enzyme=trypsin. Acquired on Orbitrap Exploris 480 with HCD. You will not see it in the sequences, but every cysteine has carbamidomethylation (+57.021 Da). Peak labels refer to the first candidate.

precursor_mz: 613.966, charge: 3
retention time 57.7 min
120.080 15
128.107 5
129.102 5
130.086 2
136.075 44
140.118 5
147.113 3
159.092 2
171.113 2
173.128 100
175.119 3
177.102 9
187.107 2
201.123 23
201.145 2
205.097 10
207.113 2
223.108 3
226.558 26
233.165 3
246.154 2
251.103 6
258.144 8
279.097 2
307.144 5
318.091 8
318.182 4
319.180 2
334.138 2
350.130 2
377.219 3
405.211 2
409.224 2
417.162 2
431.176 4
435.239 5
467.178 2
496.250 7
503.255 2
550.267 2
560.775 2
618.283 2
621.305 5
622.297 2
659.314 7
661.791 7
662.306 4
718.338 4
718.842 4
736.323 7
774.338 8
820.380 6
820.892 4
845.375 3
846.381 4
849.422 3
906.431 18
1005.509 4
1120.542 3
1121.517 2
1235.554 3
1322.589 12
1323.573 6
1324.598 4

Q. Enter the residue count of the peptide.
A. Residue count: 17.

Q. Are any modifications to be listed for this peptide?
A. No, none to report.

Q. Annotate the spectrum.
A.
147.113,y1
307.144,y2
435.239,y3
550.267,y4
621.305,y5
736.323,y6
849.422,y7
906.431,y8
1005.509,y9
503.255,y9²⁺
1120.542,y10
560.775,y10²⁺
1235.554,y11
618.283,y11²⁺
1322.589,y12
661.791,y12²⁺
718.338,y13²⁺
820.380,y15²⁺
201.123,b2
258.144,b3
405.211,b4
129.102,y1-H2O
130.086,y1-NH3
173.128,a2
377.219,a4
171.113,int(IG)
177.102,int(GF-CO)
205.097,int(GF)
318.091,int(SDD)
318.182,int(IGF)
417.162,int(SDDV)
431.176,int(ISDD)
120.080,imm F
718.842,y13²⁺ isotope

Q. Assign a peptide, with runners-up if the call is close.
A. SIGFISDDVGLDADKCK (99%)

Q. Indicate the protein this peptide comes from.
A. S-adenosylmethionine synthase 2 (SAM2, P17562), residues 75 to 91; the same sequence is also encoded elsewhere (other genes: 1).

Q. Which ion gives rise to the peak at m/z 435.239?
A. Peak at m/z 435.239, assigned y3: the last 3 residues (KCK), charge 1+.

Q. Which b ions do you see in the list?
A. b2, b3 and b4.